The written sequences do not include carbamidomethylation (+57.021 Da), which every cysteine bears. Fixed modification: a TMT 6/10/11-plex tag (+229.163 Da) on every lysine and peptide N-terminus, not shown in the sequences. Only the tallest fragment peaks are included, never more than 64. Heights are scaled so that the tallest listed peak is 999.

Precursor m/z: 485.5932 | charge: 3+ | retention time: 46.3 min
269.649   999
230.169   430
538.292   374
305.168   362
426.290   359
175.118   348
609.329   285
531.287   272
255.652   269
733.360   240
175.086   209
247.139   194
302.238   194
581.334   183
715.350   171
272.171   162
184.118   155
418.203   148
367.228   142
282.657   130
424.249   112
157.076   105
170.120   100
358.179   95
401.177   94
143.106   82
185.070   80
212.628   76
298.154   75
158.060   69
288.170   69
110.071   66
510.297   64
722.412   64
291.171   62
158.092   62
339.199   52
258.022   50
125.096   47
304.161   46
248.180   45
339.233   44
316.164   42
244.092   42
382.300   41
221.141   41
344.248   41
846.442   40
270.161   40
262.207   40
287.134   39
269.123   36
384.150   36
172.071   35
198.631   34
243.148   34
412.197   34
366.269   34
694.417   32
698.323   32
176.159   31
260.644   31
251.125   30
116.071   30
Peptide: HGNALW[Oxidation]LNER
Estimated confidence: high
Calculated monoisotopic mass: 1453.7629 Da
Matched intensity: 65%
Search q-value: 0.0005
Protein: Propionyl-CoA carboxylase alpha chain, mitochondrial (Pcca, Q91ZA3)
Neutral mass: 1453.758 Da
Fragment ions:
269.649   999 = b3^2+
230.169   430 = cleaved tag
538.292   374 = b3
305.168   362 = b4^2+
426.290   359 = ?
175.118   348 = y1
609.329   285 = b4
531.287   272 = y4
255.652   269 = ?
733.360   240 = y5
175.086   209 = ?
247.139   194 = ?
302.238   194 = ?
581.334   183 = a4
715.350   171 = y5-H2O
272.171   162 = ?
184.118   155 = b1^2+
418.203   148 = y3
367.228   142 = b1
282.657   130 = ?
424.249   112 = b2
157.076   105 = ?
170.120   100 = ?
358.179   95 = y5-H2O^2+
401.177   94 = y3-NH3
143.106   82 = ?
185.070   80 = ?
212.628   76 = b2^2+
298.154   75 = ?
158.060   69 = ?
288.170   69 = int(LW[Oxidation]-CO)
110.071   66 = imm. H
510.297   64 = a3
722.412   64 = b5
291.171   62 = ?
158.092   62 = y1-NH3
339.199   52 = ?
258.022   50 = ?
125.096   47 = ?
304.161   46 = y2
248.180   45 = ?
339.233   44 = a1
316.164   42 = int(LW[Oxidation])
244.092   42 = int(NE)
382.300   41 = ?
221.141   41 = ?
344.248   41 = ?
846.442   40 = y6
270.161   40 = ?
262.207   40 = ?
287.134   39 = y2-NH3
269.123   36 = ?
384.150   36 = ?
172.071   35 = int(GN)
198.631   34 = ?
243.148   34 = ?
412.197   34 = ?
366.269   34 = ?
694.417   32 = a5
698.323   32 = ?
176.159   31 = ?
260.644   31 = b3-H2O^2+
251.125   30 = ?
116.071   30 = ?

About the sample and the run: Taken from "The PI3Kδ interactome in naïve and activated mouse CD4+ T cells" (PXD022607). The sample was obtained from Mus musculus. The protease here was trypsin. Acquisition details: instrument Q Exactive Plus, fragmentation HCD.